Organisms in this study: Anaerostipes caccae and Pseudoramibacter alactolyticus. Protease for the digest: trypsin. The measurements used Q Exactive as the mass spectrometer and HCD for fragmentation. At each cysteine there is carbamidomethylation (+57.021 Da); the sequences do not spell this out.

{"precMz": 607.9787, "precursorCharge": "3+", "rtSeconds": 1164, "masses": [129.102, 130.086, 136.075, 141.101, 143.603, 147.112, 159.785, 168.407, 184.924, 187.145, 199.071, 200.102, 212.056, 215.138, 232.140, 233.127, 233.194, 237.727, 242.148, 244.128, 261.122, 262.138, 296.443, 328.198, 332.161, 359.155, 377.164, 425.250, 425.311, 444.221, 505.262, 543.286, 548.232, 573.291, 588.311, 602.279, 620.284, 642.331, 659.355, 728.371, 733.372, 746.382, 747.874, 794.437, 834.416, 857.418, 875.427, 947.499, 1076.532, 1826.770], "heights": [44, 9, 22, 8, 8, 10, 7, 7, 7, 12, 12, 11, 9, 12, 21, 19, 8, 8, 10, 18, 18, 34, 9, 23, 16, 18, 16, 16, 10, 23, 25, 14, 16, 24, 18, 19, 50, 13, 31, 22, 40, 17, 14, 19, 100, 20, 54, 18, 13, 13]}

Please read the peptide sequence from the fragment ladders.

The precursor appears at m/z 607.9787 with charge 3+; its neutral mass is 1820.914 Da.

In the y series, reading runs from the C-terminus and begins at water plus a proton (19.018):
y1 147.112: +128.094 = K
y2 262.138: +115.026 = D
y3 377.164: +115.026 = D
y4 505.262: +128.098 = K
y5 620.284: +115.022 = D
y6 733.372: +113.088 = L/I
y7 834.416: +101.044 = T
y8 947.499: +113.083 = L/I
y9 1076.532: +129.033 = E
Remaining mass between the last y ion and MH+: 745.39 = a stretch of undetermined residues

Reading the b ions from the N-terminus, with a proton (1.007) as the start:
b? 328.198: +327.191 = a stretch of undetermined residues
b? 425.250: +97.052 = P
b? 588.311: +163.061 = Y
b? 659.355: +71.044 = A
b? 746.382: +87.027 = S
b? 875.427: +129.045 = E

That gives {327.191}PYASELTLDKDDK; these steps do not settle the rest. Any L could be I.

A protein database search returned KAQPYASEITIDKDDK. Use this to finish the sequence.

KAQ weighs 327.191, for the gap of 327.191.
Whole peptide: calculated 1820.916 Da, measured 1820.914.

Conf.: confident, 99%
Assigned peaks: y7 (834.416), b8 (875.427), y5 (620.284), y1-H2O (129.102), y6 (733.372), y2 (262.138), b6 (659.355), y4 (505.262), y10-H2O^2+ (573.291), b3 (328.198), immonium Y (136.075), b7-H2O (728.371), b8-H2O (857.418), y5-H2O (602.279), PY-CO internal (233.127), y8 (947.499), y2-H2O (244.128), y3-H2O (359.155), b5 (588.311), PY internal (261.122), b7 (746.382), PYASE internal (548.232), b4 (425.250), PYA internal (332.161), y3 (377.164), y13^2+ (747.874), b6-NH3 (642.331), y9 (1076.532), IT internal (215.138), IT-CO internal (187.145), AQ internal (200.102), y1 (147.112), y1-NH3 (130.086)